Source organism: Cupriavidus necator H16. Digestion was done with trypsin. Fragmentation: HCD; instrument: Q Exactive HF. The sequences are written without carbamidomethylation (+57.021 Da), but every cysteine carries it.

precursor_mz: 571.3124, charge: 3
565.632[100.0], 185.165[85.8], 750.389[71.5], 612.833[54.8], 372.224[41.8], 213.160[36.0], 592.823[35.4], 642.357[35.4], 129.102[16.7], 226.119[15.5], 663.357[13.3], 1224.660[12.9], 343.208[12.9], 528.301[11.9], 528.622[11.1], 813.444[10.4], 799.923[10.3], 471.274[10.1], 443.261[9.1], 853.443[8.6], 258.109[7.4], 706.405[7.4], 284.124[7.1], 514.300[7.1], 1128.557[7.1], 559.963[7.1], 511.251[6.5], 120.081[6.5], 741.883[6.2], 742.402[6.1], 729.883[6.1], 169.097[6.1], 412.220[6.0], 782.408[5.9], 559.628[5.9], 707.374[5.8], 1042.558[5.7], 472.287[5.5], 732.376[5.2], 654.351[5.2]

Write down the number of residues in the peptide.
It has 17 residues.

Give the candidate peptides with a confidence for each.
LVSSTPADKAEVAAPQK
Probability: 99%

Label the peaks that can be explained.
372.224 (y3), 443.261 (y4), 514.300 (y5), 742.402 (y7), 813.444 (y8), 471.274 (y9++), 1224.660 (y12), 612.833 (y12++), 663.357 (y13++), 750.389 (y15++), 799.923 (y16++), 213.160 (b2), 129.102 (y1-H2O), 654.351 (y13-H2O++), 741.883 (y15-NH3++), 185.165 (a2), 565.632 (precursor-NH3+++), 169.097 (internal PA), 226.119 (internal PQ), 284.124 (internal PAD), 412.220 (internal PADK)

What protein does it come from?
Copper homeostasis periplasmic binding protein CopC (copC, Q0JZ59), residues 29 to 45.

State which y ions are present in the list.
y3, y4, y5, y7, y8, y9, y12, y13, y15 and y16.

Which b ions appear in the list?
b2.

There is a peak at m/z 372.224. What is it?
m/z 372.224 is assigned as y3, that is, the last 3 residues (PQK), charge 1+.